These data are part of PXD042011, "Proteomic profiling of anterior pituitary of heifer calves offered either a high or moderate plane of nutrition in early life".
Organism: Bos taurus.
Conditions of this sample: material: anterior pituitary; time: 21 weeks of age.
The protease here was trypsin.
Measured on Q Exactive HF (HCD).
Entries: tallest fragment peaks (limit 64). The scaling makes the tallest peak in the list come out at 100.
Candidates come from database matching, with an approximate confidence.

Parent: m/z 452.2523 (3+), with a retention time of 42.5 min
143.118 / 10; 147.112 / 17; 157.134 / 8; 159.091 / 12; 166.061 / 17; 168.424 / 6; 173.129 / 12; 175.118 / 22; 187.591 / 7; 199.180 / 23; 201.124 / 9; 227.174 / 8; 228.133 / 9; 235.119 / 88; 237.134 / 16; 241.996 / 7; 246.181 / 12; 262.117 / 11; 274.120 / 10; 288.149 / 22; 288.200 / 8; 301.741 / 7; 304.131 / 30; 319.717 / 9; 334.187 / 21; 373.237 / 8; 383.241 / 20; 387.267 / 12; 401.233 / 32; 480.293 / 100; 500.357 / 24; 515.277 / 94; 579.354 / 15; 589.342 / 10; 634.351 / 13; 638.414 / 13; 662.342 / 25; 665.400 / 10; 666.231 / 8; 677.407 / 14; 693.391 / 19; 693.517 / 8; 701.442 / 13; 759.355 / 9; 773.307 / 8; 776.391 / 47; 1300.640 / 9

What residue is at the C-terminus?
K, lysine.

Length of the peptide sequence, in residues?
Its length is 11 residues.

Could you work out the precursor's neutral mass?
The calculation (m/z − 1.00728) × 3 returns 1353.735 Da.

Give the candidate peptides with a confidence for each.
1) RMLNFNVPHVK | 0.99

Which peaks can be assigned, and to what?
480.29 = y4, 515.28 = b4, 235.12 = internal PH, 776.39 = b6, 401.23 = b3, 662.34 = b5, 288.15 = b2, 334.19 = internal VPH, 383.24 = y3, 147.11 = y1, 237.13 = internal HV, 579.35 = y5, 634.35 = a5, 246.18 = y2, 262.12 = internal NF, 201.12 = b3 2+, 228.13 = internal LN, 759.36 = b6-NH3, 373.24 = a3

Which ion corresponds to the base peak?
The peak at m/z 480.293 belongs to y4, i.e. the last 4 residues (PHVK), charge 1+.

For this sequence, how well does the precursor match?
Theory gives m/z 452.2519; the error is then +0.8 ppm.

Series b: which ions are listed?
b2, b3, b4, b5 and b6.

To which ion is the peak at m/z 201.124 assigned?
m/z 201.124 is b3 2+: the first 3 residues (RML), charge 2+.